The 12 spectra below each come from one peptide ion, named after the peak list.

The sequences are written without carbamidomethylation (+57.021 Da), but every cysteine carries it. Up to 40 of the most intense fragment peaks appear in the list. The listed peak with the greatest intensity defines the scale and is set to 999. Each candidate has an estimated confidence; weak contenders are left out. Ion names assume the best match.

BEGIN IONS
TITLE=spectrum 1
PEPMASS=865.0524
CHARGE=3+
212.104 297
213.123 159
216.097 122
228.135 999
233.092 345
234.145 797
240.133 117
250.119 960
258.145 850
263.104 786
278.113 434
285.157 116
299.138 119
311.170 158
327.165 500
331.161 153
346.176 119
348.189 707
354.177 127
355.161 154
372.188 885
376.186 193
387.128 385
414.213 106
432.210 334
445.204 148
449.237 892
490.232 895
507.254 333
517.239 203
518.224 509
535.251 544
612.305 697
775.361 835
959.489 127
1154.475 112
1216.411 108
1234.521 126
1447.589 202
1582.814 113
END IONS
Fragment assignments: 228.135: internal LN, 250.119: internal NY-CO, 449.237: y4+, 372.188: b4+, 258.145: b3+, 775.361: y6+, 234.145: y2+, 348.189: y3+, 612.305: y5+, 535.251: b5+, 518.224: b5-NH3+, 278.113: internal NY, 432.210: y4-NH3+, 507.254: a5+, 517.239: b5-H2O+, 355.161: b4-NH3+, 331.161: y3-NH3+, 354.177: b4-H2O+, 959.489: y8+, 216.097: internal TN, 240.133: b3-H2O+, 285.157: internal GLN
Putative peptide: SGLNYPGTNFGNHCDAIYYTNSK
Estimated confidence: strong

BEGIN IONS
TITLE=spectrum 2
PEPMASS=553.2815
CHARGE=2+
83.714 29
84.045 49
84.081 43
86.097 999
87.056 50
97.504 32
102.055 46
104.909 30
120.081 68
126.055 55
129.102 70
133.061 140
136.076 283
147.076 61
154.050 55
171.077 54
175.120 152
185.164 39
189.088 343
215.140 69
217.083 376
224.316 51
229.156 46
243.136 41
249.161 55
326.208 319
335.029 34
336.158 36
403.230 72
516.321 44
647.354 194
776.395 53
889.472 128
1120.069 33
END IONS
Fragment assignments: 86.097: Imm-L/I, 217.083: b2+, 189.088: a2+, 647.354: y5+, 175.120: y1+, 889.472: y7+, 403.230: y3+, 215.140: internal EL-CO, 776.395: y6+, 84.045: Imm-E-H2O, 102.055: Imm-E, 516.321: y4+, 243.136: internal EL
Putative peptide: SELEMLVER
Estimated confidence: very strong

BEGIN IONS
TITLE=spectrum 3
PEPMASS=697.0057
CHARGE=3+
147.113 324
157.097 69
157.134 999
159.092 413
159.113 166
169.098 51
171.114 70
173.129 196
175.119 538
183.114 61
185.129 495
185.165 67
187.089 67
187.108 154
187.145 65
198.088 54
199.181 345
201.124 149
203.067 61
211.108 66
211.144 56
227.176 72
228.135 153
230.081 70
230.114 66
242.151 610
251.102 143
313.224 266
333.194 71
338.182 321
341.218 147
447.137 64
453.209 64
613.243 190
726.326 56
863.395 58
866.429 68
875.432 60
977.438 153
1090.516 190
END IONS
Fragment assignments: 157.134: a2+, 242.151: b3+, 175.119: y1+, 185.129: b2+, 199.181: internal IL-CO, 313.224: a4+, 1090.516: y8+, 613.243: y4+, 159.113: internal VS-CO, 187.108: internal VS, 977.438: y7+, 228.135: internal LN, 341.218: b4+, 227.176: internal IL, 171.114: internal LG, 157.097: internal GV, 447.137: internal SDED, 453.209: y3+, 203.067: internal SD, 863.395: y6+, 726.326: y5+, 169.098: internal VS-H2O
Putative peptide: ALGVVSDEDILNHICYDR
Estimated confidence: very strong

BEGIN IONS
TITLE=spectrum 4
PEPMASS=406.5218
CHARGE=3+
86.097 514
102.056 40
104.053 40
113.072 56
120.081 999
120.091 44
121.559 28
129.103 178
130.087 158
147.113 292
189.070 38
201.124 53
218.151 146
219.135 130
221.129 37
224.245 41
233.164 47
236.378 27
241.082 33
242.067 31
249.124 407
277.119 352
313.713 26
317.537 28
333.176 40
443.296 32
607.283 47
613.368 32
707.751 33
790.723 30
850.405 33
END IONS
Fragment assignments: 120.081: Imm-F, 147.113: y1+, 129.103: y1-H2O+, 130.087: y1-NH3+, 218.151: y2+, 201.124: y2-NH3+, 607.283: b5+, 104.053: Imm-M, 333.176: y3+, 102.056: Imm-E
Putative peptide: KFSEDFMDAK
Estimated confidence: strong

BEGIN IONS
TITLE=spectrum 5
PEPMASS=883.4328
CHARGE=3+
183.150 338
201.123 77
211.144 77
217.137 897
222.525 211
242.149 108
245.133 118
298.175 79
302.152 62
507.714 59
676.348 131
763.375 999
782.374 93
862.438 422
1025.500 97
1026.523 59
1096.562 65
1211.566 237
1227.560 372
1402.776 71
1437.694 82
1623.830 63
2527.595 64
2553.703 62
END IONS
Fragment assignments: 763.375: y6+, 217.137: a2+, 862.438: y7+, 1227.560: y10+, 183.150: internal PI-CO, 1211.566: b11+, 676.348: y5+, 245.133: b2+, 242.149: internal LQ, 1025.500: y8+, 1437.694: y12+, 298.175: internal PIS, 201.123: internal IS, 211.144: internal PI, 1096.562: b10+, 302.152: b3+
Putative peptide: MIGQGPVHLYDPISDYVSMELQR
Estimated confidence: strong

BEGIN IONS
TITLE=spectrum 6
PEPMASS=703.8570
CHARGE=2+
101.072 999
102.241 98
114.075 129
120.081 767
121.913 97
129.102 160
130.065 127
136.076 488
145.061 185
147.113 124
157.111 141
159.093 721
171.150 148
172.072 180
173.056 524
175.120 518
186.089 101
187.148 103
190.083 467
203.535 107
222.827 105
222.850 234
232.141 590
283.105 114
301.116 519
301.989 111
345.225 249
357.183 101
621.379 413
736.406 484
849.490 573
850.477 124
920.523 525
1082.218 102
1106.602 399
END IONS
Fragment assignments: 101.072: Imm-Q, 159.093: Imm-W, 232.141: y2+, 849.490: y7+, 920.523: y8+, 173.056: b2+, 301.116: b3+, 175.120: y1+, 136.076: Imm-Y, 736.406: y6+, 621.379: y5+, 1106.602: y9+, 345.225: y3+, 145.061: a2+, 157.111: y1-H2O+, 283.105: b3-H2O+, 186.089: internal GQ
Putative peptide: DGQWALDYIIGR
Estimated confidence: very strong

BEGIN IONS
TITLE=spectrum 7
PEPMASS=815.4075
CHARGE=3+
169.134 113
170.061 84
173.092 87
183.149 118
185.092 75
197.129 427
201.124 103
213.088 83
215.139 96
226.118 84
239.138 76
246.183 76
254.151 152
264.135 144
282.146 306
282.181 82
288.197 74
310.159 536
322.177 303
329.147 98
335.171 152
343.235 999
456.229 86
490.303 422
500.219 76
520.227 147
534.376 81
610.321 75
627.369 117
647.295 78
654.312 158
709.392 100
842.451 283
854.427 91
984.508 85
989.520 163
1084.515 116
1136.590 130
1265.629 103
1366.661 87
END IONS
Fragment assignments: 343.235: y3+, 197.129: a2+, 490.303: y4+, 282.146: internal PPS, 322.177: b3+, 842.451: y7+, 989.520: y8+, 264.135: internal PPS-H2O, 1136.590: y9+, 627.369: y5+, 201.124: internal SL, 1265.629: y10+, 215.139: internal LT, 173.092: internal AT, 1366.661: y11+, 246.183: y2+, 185.092: internal PS
Putative peptide: (pyro)-QLPPSATAESLTEFFSQHFPVK
Estimated confidence: strong

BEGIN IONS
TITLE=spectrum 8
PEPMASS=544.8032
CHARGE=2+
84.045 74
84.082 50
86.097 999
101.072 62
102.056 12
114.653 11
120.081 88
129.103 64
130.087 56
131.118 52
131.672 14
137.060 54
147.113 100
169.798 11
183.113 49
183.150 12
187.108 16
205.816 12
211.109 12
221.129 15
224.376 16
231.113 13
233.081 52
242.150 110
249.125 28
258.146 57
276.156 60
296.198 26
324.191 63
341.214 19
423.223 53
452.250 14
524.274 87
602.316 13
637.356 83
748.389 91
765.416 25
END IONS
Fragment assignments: 86.097: Imm-L/I, 242.150: internal IQ, 147.113: y1+, 748.389: y6-NH3+, 120.081: Imm-F, 524.274: y4+, 637.356: y5+, 84.045: a1+, 129.103: y1-H2O+, 324.191: b3+, 101.072: Imm-Q, 276.156: y2+, 258.146: y2-H2O+, 130.087: y1-NH3+, 423.223: y3+, 84.082: Imm-K-NH3, 183.113: a2+, 249.125: internal TF, 296.198: a3+, 765.416: y6+, 221.129: internal TF-CO, 452.250: b4+, 231.113: internal TF-H2O, 102.056: Imm-E, 211.109: b2+
Putative peptide: (pyro)-QVIQLTFEK
Estimated confidence: very strong

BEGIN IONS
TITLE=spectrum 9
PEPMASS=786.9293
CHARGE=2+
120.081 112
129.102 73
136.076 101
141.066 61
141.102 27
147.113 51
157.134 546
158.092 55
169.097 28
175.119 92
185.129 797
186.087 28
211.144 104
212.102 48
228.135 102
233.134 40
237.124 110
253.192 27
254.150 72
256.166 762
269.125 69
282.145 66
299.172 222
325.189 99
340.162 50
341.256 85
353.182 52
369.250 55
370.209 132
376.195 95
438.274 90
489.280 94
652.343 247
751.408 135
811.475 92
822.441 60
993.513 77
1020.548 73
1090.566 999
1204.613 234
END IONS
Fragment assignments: 1090.566: y10+, 185.129: b2+, 256.166: b3+, 157.134: a2+, 652.343: y5+, 1204.613: y11+, 299.172: internal ALN, 751.408: b8+, 228.135: internal LN, 136.076: Imm-Y, 325.189: internal LNP, 376.195: y3+, 489.280: y4+, 175.119: y1+, 341.256: a4+, 993.513: y9+, 269.125: internal NPG, 822.441: b9+, 369.250: b4+, 158.092: y1-NH3+, 340.162: internal PGNA, 212.102: internal NP, 186.087: internal NA
Putative peptide: ALALNPGNAVYLSNR
Estimated confidence: very strong

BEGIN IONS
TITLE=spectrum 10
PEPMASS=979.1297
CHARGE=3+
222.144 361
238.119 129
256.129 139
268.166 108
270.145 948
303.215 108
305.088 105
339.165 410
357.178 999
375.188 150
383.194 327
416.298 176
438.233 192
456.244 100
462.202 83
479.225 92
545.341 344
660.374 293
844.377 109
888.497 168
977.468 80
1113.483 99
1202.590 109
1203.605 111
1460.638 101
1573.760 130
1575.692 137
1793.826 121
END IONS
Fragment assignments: 357.178: b4-H2O+, 270.145: b3-H2O+, 545.341: y4+, 383.194: internal PVAD, 660.374: y5+, 416.298: y3+, 375.188: b4+, 256.129: internal GTP, 238.119: internal GTP-H2O, 1793.826: y15+, 1202.590: y10+, 268.166: internal PVA, 303.215: y2+, 456.244: b5-H2O+, 462.202: internal ADQF
Putative peptide: TSVSVGTPVADQFADEEAEDQVDELRK
Estimated confidence: strong

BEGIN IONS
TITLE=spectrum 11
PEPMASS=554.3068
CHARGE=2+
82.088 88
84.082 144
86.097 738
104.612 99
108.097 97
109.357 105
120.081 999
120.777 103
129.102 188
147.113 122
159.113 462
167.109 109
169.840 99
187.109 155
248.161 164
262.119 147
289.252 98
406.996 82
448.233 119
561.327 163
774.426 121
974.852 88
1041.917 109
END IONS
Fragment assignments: 120.081: Imm-F, 86.097: Imm-L/I, 159.113: a2+, 129.102: y1-H2O+, 248.161: y2+, 561.327: y5+, 187.109: b2+, 262.119: internal FN, 84.082: Imm-K-NH3, 147.113: y1+, 774.426: y7+
Putative peptide: VSFNVIAETK
Estimated confidence: very strong

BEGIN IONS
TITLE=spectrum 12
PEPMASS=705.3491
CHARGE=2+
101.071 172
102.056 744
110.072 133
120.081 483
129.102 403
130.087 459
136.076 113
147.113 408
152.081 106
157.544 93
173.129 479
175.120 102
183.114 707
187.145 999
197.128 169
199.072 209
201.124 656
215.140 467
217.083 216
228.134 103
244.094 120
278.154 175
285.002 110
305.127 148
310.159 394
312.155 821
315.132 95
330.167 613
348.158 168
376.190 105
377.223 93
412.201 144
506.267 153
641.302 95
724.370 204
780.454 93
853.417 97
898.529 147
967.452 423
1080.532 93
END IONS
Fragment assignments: 312.155: b3-H2O+, 102.056: Imm-E, 183.114: b2-H2O+, 201.124: b2+, 330.167: b3+, 120.081: Imm-F, 173.129: a2+, 130.087: y1-NH3+, 967.452: y8+, 147.113: y1+, 129.102: y1-H2O+, 217.083: internal SE, 199.072: internal SE-H2O, 724.370: y6+, 278.154: y2+, 348.158: internal EAF, 506.267: y4+, 244.094: internal NE, 376.190: internal FEV, 228.134: internal IN, 853.417: y7+, 315.132: internal NEA, 377.223: y3+, 1080.532: y9+
Putative peptide: LSEINEAFEVMK
Estimated confidence: strong

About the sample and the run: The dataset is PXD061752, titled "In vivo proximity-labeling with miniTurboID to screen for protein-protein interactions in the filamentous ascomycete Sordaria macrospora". The sample was obtained from Sordaria macrospora. Protease for the digest: trypsin. Source instrument: Q Exactive HF. The software merged each recognised isotope cluster into one peak at charge 1.